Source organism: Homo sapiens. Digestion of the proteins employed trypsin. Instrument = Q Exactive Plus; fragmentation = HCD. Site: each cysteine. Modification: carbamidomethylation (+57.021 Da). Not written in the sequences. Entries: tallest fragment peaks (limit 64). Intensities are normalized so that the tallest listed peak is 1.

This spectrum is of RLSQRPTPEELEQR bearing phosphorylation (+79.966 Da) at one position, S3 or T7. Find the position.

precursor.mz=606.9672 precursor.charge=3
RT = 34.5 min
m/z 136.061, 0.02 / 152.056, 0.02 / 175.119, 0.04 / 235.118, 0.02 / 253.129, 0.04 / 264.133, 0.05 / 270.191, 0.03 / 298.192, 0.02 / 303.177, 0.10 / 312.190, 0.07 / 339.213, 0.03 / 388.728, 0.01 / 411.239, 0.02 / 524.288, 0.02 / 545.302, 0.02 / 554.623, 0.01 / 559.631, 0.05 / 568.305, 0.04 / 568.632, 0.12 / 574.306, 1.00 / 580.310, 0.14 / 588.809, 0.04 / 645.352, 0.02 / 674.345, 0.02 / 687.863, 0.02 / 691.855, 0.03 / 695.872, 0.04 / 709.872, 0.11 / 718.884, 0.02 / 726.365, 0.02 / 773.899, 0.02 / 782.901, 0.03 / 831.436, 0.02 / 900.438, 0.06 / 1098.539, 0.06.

The ion evidence from y11^2 at 691.855 and y9 at 1098.539 matches a modified S3 and not a modification on T7. The modification lies on S3, hence RLS[+79.9663]QRPTPEELEQR.

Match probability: 0.99
Fragment assignments: 175.119 [y1] | 303.177 [y2] | 545.302 [y4] | 674.345 [y5] | 900.438 [y7] | 1098.539 [y9] | 691.855 [y11^2] | 270.191 [b2] | 726.365 [y12-H3PO4^2] | 782.901 [y13-H3PO4^2] | 339.213 [b3-H3PO4] | 312.190 [b5-H3PO4^2] | 411.239 [b7-H3PO4^2] | 524.288 [b9-H3PO4^2] | 588.809 [b10-H3PO4^2] | 645.352 [b11-H3PO4^2] | 709.872 [b12-H3PO4^2] | 773.899 [b13-H3PO4^2] | 574.306 [precursor-H3PO4^3]